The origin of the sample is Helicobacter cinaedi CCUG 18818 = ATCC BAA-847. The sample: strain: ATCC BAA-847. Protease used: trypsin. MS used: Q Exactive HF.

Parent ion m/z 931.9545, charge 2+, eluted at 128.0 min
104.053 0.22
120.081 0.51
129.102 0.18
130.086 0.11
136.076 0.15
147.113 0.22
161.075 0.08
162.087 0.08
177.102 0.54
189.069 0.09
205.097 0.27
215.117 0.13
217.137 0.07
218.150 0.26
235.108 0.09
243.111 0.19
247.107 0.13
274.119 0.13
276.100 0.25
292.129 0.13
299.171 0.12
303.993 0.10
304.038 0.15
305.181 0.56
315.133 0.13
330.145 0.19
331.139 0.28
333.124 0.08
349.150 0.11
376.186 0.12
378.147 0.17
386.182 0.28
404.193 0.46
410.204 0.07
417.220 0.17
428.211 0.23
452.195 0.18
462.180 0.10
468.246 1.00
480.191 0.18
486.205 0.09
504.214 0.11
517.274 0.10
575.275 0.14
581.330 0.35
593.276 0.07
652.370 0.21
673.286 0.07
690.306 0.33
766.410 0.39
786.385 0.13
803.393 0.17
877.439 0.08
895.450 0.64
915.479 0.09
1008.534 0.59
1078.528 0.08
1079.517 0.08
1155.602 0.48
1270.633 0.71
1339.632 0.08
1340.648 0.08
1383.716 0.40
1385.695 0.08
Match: GFSGMLDFLENAIYSAK
Conf.: 99%
Molecular formula: C85H127N19O26S
Calculated monoisotopic mass: 1861.8920 Da
Precursor mass error: +1.3 ppm
Matched intensity: 72%
Bonds covered: 15 of 16
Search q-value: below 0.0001
Order taken from the database: G1-F2
Assignments:
* 468.246 = y4
* 1270.633 = y11
* 895.450 = y8
* 1008.534 = y9
* 305.181 = y3
* 177.102 = a2
* 120.081 = immonium F
* 1155.602 = y10
* 1383.716 = y12
* 766.410 = y7
* 581.330 = y5
* 331.139 = b4-H2O
* 205.097 = b2
* 218.150 = y2
* 276.100 = internal-SGM
* 428.211 = internal-LENA
* 147.113 = y1
* 104.053 = immonium M
* 652.370 = y6
* 452.195 = a5
* 129.102 = y1-H2O
* 480.191 = b5
* 136.076 = immonium Y
* 292.129 = b3
* 274.119 = b3-H2O
* 786.385 = y14++
* 299.171 = internal-NAI
* 376.186 = internal-LDF
* 349.150 = b4
* 130.086 = y1-NH3
* 462.180 = b5-H2O
* 235.108 = internal-FS
* 189.069 = internal-GM
* 877.439 = y8-H2O
* 161.075 = internal-GM-CO
* 593.276 = b6